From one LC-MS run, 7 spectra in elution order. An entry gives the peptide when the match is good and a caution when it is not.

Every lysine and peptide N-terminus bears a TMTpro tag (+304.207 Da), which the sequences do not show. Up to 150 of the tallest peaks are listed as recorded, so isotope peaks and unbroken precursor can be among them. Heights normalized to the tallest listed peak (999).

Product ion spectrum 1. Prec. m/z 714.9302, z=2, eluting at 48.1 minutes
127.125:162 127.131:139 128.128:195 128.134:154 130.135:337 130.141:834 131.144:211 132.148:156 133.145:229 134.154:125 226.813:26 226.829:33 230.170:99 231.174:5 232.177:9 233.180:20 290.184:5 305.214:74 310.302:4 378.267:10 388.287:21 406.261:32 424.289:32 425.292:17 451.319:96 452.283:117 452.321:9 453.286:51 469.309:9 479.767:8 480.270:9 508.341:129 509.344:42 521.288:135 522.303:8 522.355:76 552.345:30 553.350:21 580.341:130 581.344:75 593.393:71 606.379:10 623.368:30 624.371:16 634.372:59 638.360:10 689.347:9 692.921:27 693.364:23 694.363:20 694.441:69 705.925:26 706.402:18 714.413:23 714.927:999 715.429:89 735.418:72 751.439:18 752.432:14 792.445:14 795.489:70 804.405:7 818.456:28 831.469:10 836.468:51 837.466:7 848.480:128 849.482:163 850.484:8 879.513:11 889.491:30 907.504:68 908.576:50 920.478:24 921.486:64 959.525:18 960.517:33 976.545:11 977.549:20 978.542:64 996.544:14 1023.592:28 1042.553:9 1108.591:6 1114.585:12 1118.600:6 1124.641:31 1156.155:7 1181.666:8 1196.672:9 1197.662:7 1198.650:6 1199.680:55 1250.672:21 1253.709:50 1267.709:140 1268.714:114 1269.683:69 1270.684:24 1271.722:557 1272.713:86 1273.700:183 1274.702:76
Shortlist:
- TDLTTAAK 0.99
Protein: Lipoprotein (Bd2371, Q6MKL7) | Protein's organism: Bdellovibrio bacteriovorus
Ions assigned: 127.125 = tag reporter; 127.131 = tag reporter; 128.128 = tag reporter; 128.134 = tag reporter; 130.135 = tag reporter; 130.141 = tag reporter; 131.144 = tag reporter; 132.148 = tag reporter; 133.145 = tag reporter; 134.154 = tag reporter; 305.214 = cleaved tag; 378.267 = a1+; 406.261 = b1+; 451.319 = y1+; 452.321 = y1+ iso1; 521.288 = b2+; 522.355 = y2+; 593.393 = y3+; 606.379 = a3+; 634.372 = b3+; 694.441 = y4+; 705.925 = prec-H2O++; 714.927 = prec++; 715.429 = prec++ iso1; 735.418 = b4+; 795.489 = y5+; 818.456 = b5-H2O+; 836.468 = b5+; 837.466 = b5+ iso1; 879.513 = a6+; 889.491 = b6-H2O+; 907.504 = b6+; 908.576 = y6+; 978.542 = b7+; 1023.592 = y7+

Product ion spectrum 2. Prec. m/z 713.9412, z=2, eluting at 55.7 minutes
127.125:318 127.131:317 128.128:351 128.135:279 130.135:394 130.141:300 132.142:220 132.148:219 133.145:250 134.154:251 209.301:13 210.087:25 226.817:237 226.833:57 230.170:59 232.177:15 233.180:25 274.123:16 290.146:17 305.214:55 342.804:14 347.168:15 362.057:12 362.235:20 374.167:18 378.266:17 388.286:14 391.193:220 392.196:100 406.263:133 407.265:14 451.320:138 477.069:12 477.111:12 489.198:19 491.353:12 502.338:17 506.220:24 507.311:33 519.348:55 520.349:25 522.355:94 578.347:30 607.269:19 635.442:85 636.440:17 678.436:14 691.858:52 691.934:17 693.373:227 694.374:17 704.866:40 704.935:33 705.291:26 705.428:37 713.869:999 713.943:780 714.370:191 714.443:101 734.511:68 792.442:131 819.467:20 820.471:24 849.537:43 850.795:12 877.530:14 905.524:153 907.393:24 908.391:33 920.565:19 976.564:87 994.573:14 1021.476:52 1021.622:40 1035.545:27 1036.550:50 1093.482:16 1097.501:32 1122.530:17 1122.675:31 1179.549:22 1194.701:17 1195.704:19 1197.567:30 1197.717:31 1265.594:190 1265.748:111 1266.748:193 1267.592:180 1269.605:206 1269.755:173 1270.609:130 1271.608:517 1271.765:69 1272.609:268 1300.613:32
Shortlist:
- TTADVLAK 0.99
Protein: Uncharacterized protein (Bd1668, Q6MMG3) | Protein's organism: Bdellovibrio bacteriovorus
Ions assigned: 127.125 = tag reporter; 127.131 = tag reporter; 128.128 = tag reporter; 128.135 = tag reporter; 130.135 = tag reporter; 130.141 = tag reporter; 132.142 = tag reporter; 132.148 = tag reporter; 133.145 = tag reporter; 134.154 = tag reporter; 305.214 = cleaved tag; 378.266 = a1+; 406.263 = b1+; 407.265 = b1+ iso1; 451.320 = y1+; 507.311 = b2+; 522.355 = y2+; 578.347 = b3+; 635.442 = y3+; 636.440 = y3+ iso1; 693.373 = b4+; 694.374 = b4+ iso1; 704.935 = prec-H2O++; 705.428 = prec-NH3++; 713.943 = prec++; 714.443 = prec++ iso1; 734.511 = y4+; 792.442 = b5+; 849.537 = y5+; 877.530 = a6+; 905.524 = b6+; 920.565 = y6+; 976.564 = b7+; 1021.622 = y7+
Probably mixed in: TLWNTDTDR/2 at m/z 713.37, with 290.146 = y2+; 391.193 = y3+; 506.220 = y4+; 519.348 = b2+; 607.269 = y5+; 819.467 = b4+; 907.393 = y7+; 1035.545 = b6+

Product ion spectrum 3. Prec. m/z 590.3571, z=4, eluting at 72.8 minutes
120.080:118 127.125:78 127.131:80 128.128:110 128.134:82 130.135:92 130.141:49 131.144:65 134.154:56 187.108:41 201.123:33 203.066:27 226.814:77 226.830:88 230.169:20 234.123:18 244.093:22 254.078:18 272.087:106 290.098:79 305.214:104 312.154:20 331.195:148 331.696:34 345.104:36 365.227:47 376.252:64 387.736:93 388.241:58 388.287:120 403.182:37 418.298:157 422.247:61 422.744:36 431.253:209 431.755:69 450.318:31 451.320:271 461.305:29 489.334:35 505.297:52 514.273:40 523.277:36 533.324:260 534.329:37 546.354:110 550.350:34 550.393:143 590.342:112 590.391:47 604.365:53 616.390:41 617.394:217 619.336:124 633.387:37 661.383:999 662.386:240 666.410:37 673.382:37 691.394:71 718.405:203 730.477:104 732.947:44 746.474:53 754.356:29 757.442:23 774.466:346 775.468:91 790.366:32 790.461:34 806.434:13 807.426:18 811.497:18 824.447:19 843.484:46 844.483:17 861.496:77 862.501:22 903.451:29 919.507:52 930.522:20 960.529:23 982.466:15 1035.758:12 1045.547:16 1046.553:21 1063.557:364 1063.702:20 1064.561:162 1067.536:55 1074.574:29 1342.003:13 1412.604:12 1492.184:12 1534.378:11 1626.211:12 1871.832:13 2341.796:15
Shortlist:
- ALDSVELKVENTK 0.90
Protein: Type I restriction-modification system, S subunit (hsdS, Q6MH62) | Protein's organism: Bdellovibrio bacteriovorus
Ions assigned: 127.125 = tag reporter; 127.131 = tag reporter; 128.128 = tag reporter; 128.134 = tag reporter; 130.135 = tag reporter; 130.141 = tag reporter; 131.144 = tag reporter; 134.154 = tag reporter; 305.214 = cleaved tag; 376.252 = b1+; 451.320 = y1+; 489.334 = b2+; 604.365 = b3+; 666.410 = y3+; 673.382 = b4-H2O+; 691.394 = b4+; 732.947 = b8++; 790.461 = b5+; 919.507 = b6+

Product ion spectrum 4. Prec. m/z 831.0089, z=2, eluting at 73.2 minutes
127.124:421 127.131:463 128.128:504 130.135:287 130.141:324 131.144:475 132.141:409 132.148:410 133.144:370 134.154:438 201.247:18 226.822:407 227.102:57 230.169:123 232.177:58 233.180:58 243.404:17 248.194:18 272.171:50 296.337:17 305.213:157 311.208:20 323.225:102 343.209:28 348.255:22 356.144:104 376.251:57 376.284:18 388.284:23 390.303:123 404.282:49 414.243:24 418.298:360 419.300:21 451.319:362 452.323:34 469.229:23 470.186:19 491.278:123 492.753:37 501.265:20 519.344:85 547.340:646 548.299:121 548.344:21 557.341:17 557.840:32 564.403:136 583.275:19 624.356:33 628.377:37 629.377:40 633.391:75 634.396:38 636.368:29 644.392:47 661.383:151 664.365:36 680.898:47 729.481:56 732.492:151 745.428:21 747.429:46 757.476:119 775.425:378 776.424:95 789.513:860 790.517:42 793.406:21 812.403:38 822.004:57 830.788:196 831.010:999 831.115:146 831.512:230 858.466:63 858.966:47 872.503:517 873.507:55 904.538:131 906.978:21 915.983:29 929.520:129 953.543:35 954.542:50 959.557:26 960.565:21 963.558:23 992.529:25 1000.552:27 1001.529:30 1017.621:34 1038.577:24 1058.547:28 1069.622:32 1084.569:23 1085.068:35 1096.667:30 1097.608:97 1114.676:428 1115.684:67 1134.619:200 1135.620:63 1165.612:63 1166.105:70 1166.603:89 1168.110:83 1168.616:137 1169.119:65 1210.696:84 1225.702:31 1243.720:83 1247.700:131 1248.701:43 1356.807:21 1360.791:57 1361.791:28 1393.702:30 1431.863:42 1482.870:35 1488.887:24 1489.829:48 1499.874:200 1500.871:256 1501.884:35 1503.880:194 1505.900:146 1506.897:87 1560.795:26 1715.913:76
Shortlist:
- LEPLDGPALK 0.75
- LEPLDGPAIK 0.20
I/L variants: identical fragment masses.
Ions assigned (first sequence): 127.124 = tag reporter; 127.131 = tag reporter; 128.128 = tag reporter; 130.135 = tag reporter; 130.141 = tag reporter; 131.144 = tag reporter; 132.141 = tag reporter; 132.148 = tag reporter; 133.144 = tag reporter; 134.154 = tag reporter; 227.102 = internal EP; 305.213 = cleaved tag; 390.303 = a1+; 418.298 = b1+; 419.300 = b1+ iso1; 451.319 = y1+; 452.323 = y1+ iso1; 519.344 = a2+; 547.340 = b2+; 548.344 = b2+ iso1; 557.840 = y8++; 564.403 = y2+; 644.392 = b3+; 729.481 = a4+; 732.492 = y4+; 757.476 = b4+; 789.513 = y5+; 790.517 = y5+ iso1; 822.004 = prec-H2O++; 831.010 = prec++; 831.512 = prec++ iso1; 872.503 = b5+; 873.507 = b5+ iso1; 904.538 = y6+; 929.520 = b6+; 1017.621 = y7+; 1069.622 = a8+; 1096.667 = y8-H2O+; 1097.608 = b8+; 1114.676 = y8+; 1115.684 = y8+ iso1; 1210.696 = b9+; 1225.702 = y9-H2O+; 1243.720 = y9+

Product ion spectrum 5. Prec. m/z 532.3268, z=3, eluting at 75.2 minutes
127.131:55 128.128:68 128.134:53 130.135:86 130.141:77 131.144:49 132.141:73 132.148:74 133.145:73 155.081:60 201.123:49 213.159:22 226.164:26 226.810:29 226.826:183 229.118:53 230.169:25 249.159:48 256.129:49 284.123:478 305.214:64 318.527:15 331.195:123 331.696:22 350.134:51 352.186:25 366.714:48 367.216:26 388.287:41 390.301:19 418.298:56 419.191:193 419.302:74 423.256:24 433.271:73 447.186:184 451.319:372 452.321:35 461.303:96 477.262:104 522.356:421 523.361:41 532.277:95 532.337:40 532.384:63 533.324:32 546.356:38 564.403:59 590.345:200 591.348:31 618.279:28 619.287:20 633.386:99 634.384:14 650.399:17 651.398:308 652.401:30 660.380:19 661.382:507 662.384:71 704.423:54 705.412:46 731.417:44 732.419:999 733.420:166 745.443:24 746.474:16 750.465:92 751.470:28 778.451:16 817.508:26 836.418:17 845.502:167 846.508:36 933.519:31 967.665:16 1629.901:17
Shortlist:
- GDLAAIVEAK 0.99
Protein: Bifunctional protein GlmU (glmU, Q6MHV9) | Protein's organism: Bdellovibrio bacteriovorus
Ions assigned: 127.131 = tag reporter; 128.128 = tag reporter; 128.134 = tag reporter; 130.135 = tag reporter; 130.141 = tag reporter; 131.144 = tag reporter; 132.141 = tag reporter; 132.148 = tag reporter; 133.145 = tag reporter; 201.123 = internal DL-CO; 213.159 = internal IV; 226.164 = y1++; 229.118 = internal DL; 305.214 = cleaved tag; 451.319 = y1+; 452.321 = y1+ iso1; 477.262 = b2+; 522.356 = y2+; 523.361 = y2+ iso1; 590.345 = b3+; 591.348 = b3+ iso1; 633.386 = y3-H2O+; 634.384 = y3-H2O+ iso1; 651.398 = y3+; 652.401 = y3+ iso1; 661.382 = b4+; 662.384 = b4+ iso1; 704.423 = a5+; 732.419 = b5+; 733.420 = b5+ iso1; 750.465 = y4+; 751.470 = y4+ iso1; 817.508 = a6+; 845.502 = b6+; 846.508 = b6+ iso1

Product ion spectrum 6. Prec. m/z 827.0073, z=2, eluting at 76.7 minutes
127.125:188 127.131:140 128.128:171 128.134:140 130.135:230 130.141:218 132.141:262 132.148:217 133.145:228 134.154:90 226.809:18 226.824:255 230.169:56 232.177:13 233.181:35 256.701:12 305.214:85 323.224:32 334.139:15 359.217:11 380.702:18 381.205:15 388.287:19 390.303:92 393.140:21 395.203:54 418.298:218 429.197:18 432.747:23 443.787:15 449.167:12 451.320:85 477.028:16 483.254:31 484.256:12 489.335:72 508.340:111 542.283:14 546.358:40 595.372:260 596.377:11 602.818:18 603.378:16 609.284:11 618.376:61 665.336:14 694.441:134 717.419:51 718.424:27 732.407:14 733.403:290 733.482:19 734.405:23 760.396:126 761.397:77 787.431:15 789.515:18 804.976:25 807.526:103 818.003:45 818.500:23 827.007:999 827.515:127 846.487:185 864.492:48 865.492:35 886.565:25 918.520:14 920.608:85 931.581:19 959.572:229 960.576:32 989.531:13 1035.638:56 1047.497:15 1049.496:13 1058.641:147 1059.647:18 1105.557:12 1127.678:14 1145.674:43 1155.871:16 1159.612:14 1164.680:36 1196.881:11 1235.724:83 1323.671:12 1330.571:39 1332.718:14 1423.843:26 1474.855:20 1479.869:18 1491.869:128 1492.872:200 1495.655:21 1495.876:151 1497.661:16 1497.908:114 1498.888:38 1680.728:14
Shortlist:
- IAEDILVSGK 0.99
Protein: thymidine phosphorylase (pdp, Q6MGR7) | Protein's organism: Bdellovibrio bacteriovorus
Ions assigned: 127.125 = tag reporter; 127.131 = tag reporter; 128.128 = tag reporter; 128.134 = tag reporter; 130.135 = tag reporter; 130.141 = tag reporter; 132.141 = tag reporter; 132.148 = tag reporter; 133.145 = tag reporter; 134.154 = tag reporter; 305.214 = cleaved tag; 390.303 = a1+; 418.298 = b1+; 429.197 = internal AEDI; 451.320 = y1+; 489.335 = b2+; 508.340 = y2+; 595.372 = y3+; 596.377 = y3+ iso1; 618.376 = b3+; 694.441 = y4+; 733.403 = b4+; 734.405 = b4+ iso1; 789.515 = y5-H2O+; 807.526 = y5+; 818.003 = prec-H2O++; 818.500 = prec-H2O++ iso1; 827.007 = prec++; 827.515 = prec++ iso1; 846.487 = b5+; 920.608 = y6+; 931.581 = a6+; 959.572 = b6+; 960.576 = b6+ iso1; 1035.638 = y7+; 1058.641 = b7+; 1059.647 = b7+ iso1; 1145.674 = b8+; 1164.680 = y8+; 1235.724 = y9+

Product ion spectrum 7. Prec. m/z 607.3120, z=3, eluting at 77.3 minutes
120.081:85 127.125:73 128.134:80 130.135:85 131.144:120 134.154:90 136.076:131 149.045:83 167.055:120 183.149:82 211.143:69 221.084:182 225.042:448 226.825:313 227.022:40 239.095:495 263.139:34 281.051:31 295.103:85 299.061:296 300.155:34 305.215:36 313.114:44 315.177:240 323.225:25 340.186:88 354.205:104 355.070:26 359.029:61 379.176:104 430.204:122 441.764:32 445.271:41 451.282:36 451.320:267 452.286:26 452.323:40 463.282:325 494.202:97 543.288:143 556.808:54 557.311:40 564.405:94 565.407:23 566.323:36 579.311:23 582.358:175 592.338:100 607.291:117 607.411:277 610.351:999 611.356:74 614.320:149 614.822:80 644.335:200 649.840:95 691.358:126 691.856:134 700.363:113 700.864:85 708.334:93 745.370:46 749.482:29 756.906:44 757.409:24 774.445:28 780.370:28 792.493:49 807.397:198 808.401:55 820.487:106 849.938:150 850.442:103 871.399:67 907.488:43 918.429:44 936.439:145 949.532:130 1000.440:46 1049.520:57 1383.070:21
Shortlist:
- GTFPLEYTLDGM[Oxidation]R 0.99
Protein: Phosphoglucosamine mutase (glmM, Q6MLS4) | Protein's organism: Bdellovibrio bacteriovorus
Ions assigned: 120.081 = Imm-F; 127.125 = tag reporter; 128.134 = tag reporter; 130.135 = tag reporter; 131.144 = tag reporter; 134.154 = tag reporter; 136.076 = Imm-Y; 239.095 = y4-NH3++; 305.215 = cleaved tag; 315.177 = y3-CH4SO+; 340.186 = internal PLE; 379.176 = y3+; 430.204 = y4-CH4SO+; 445.271 = b2-H2O+; 463.282 = b2+; 494.202 = y4+; 543.288 = y5-CH4SO+; 582.358 = a3+; 592.338 = b3-H2O+; 610.351 = b3+; 611.356 = b3+ iso1; 644.335 = y6-CH4SO+; 708.334 = y6+; 792.493 = a5+; 807.397 = y7-CH4SO+; 808.401 = y7-CH4SO+ iso1; 820.487 = b5+; 871.399 = y7+; 936.439 = y8-CH4SO+; 949.532 = b6+; 1000.440 = y8+; 1049.520 = y9-CH4SO+

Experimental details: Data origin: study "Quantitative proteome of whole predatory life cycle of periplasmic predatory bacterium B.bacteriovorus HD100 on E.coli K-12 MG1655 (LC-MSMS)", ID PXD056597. Biological source: Bdellovibrio bacteriovorus HD100. The proteins had been digested by trypsin. The mass spectrometer used for acquisition was Orbitrap Fusion Lumos.